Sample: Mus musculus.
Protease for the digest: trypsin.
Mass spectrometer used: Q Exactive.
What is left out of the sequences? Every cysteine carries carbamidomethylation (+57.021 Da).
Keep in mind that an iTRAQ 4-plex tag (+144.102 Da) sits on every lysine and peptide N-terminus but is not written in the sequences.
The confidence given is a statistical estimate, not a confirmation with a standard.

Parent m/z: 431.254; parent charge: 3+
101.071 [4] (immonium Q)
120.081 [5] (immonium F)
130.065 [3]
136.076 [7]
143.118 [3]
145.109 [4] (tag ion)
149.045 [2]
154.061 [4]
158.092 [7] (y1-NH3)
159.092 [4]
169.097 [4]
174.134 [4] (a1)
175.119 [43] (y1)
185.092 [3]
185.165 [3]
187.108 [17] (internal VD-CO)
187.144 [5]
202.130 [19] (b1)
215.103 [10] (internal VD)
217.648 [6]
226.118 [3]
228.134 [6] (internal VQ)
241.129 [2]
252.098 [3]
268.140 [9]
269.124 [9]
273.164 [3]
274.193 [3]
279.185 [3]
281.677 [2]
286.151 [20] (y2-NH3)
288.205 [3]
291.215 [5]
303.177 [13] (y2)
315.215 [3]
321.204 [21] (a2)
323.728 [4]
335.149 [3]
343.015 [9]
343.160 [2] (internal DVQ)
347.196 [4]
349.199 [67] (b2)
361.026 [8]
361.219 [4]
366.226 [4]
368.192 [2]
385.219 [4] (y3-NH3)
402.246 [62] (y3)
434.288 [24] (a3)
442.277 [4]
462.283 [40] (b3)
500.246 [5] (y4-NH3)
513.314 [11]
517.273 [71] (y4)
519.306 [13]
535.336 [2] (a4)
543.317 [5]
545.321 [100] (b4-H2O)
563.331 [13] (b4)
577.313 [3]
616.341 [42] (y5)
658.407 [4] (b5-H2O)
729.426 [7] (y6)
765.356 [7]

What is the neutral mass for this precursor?
Take the m/z, subtract 1.00728, multiply what remains by 3, and you get 1290.740 Da.

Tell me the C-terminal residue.
The residue is arginine (R).

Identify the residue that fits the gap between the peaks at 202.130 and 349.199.
The match is phenylalanine (F): gap 147.069, residue mass 147.068.

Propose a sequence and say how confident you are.
GFITIVDVQR - 99%

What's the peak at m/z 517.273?
m/z 517.273: y4, the last 4 residues (DVQR), charge 1+.

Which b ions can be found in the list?
b1, b2, b3 and b4.

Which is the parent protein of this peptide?
Glycerol-3-phosphate dehydrogenase, mitochondrial (Gpd2, Q64521), residues 641 to 650.

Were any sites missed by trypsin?
None present.